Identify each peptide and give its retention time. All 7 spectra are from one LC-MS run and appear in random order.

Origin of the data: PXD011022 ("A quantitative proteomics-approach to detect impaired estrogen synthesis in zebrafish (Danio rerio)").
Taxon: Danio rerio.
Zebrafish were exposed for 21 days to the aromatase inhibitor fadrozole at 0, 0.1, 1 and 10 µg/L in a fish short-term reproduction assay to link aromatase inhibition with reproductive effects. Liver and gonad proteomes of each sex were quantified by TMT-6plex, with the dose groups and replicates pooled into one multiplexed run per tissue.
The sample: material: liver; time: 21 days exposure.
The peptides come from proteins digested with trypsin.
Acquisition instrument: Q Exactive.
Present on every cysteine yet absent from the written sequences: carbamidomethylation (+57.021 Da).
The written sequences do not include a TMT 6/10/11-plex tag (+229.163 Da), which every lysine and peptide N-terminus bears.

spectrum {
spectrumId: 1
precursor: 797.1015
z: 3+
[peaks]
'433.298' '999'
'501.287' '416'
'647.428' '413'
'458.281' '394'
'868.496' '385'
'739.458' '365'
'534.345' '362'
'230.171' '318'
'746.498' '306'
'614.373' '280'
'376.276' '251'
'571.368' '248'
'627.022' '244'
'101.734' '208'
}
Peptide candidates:
  IDLPAENSNSEMIVITGK | 99%
Peak annotations: y2 at 433.30, y4 at 647.43, b2 at 458.28, b6 at 868.50, b5 at 739.46, y3 at 534.35, whole tag at 230.17, y5 at 746.50, y1 at 376.28, b3 at 571.37
tR = 75.6 min

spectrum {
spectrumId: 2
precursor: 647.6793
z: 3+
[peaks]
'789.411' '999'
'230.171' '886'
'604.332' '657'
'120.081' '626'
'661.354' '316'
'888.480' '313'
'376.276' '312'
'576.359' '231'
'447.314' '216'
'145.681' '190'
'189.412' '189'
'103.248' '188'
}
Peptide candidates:
  TCLGQVFAQMEAK | 99%
Peak annotations: b5 at 789.41, whole tag at 230.17, b3 at 604.33, imm. F at 120.08, b4 at 661.35, b6 at 888.48, y1 at 376.28, y3 at 576.36, y2 at 447.31
tR = 87.7 min

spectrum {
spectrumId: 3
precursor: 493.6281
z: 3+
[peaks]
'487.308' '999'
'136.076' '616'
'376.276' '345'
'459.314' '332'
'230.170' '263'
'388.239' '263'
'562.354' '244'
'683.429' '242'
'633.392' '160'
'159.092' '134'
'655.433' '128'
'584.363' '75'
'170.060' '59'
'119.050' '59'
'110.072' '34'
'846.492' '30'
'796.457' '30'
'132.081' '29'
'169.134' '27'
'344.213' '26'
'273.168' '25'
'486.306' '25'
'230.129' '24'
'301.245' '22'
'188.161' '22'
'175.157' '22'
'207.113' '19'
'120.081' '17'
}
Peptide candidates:
  TGVPVYAWK | 99%
Peak annotations: b3 at 487.31, imm. Y at 136.08, y1 at 376.28, a3 at 459.31, whole tag at 230.17, b2 at 388.24, y2 at 562.35, b5 at 683.43, y3 at 633.39, imm. W at 159.09, a5 at 655.43, b4 at 584.36, b6 at 846.49, y4 at 796.46, y2-17^2 at 273.17
tR = 51.3 min

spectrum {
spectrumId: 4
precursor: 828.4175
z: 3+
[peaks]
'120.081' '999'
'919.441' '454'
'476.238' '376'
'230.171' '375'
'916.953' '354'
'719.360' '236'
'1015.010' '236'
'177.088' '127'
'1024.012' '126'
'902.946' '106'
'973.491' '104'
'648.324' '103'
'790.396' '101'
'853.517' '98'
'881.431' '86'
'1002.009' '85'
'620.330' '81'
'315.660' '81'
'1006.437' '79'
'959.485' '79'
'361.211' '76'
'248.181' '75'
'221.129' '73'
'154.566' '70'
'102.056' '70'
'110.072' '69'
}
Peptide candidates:
  MDATAAELVEERDTALTFLSA | 99%
Peak annotations: imm. F at 120.08, b7 at 919.44, b2 at 476.24, whole tag at 230.17, b15^2 at 916.95, b5 at 719.36, b17-18^2 at 1015.01, y2 at 177.09, b17^2 at 1024.01, b16^2 at 973.49, b4 at 648.32, b6 at 790.40, b14^2 at 881.43, a4 at 620.33, b1 at 361.21, imm. E at 102.06
tR = 117.2 min

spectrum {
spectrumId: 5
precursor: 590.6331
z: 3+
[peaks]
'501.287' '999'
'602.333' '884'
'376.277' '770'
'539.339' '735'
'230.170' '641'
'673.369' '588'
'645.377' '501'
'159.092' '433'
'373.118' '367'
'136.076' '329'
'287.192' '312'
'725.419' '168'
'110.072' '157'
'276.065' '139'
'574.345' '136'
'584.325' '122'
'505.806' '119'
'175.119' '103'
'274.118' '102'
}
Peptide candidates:
  GVDTAPCDWYK | 99%
Peak annotations: b3 at 501.29, b4 at 602.33, y1 at 376.28, y2 at 539.34, whole tag at 230.17, b5 at 673.37, a5 at 645.38, imm. W at 159.09, PCD internal at 373.12, imm. Y at 136.08, b1 at 287.19, y3 at 725.42, CD internal at 276.07, b4-18 at 584.33
tR = 43.2 min

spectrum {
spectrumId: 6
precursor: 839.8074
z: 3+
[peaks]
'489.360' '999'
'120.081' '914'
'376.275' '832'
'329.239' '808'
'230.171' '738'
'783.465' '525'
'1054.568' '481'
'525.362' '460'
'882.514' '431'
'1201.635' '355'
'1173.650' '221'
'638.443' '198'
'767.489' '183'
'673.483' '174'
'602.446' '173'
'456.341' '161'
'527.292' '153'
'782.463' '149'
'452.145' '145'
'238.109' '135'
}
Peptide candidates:
  VPVLEDNGFVLTESDAILK | 99%
Peak annotations: y2 at 489.36, imm. F at 120.08, y1 at 376.28, b1 at 329.24, whole tag at 230.17, b3 at 525.36, b6 at 882.51, b4 at 638.44, b5 at 767.49, y4 at 673.48, y3 at 602.45
tR = 108.9 min

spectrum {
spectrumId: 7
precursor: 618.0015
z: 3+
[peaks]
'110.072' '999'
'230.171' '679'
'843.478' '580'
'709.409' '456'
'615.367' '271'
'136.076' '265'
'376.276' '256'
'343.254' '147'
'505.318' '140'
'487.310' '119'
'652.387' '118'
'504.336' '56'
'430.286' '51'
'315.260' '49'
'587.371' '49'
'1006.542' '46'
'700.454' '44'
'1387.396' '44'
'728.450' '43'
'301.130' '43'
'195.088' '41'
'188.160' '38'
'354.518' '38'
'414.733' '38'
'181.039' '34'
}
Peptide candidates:
  LSGQLDYHGFEK | 99%
Peak annotations: imm. H at 110.07, whole tag at 230.17, b6 at 843.48, y4 at 709.41, b4 at 615.37, imm. Y at 136.08, y1 at 376.28, b1 at 343.25, y2 at 505.32, b3 at 487.31, y3 at 652.39, b2 at 430.29, a1 at 315.26, a4 at 587.37, b7 at 1006.54, a5 at 700.45, b5 at 728.45, YH internal at 301.13, HG internal at 195.09, y5-18^2 at 414.73
tR = 39.7 min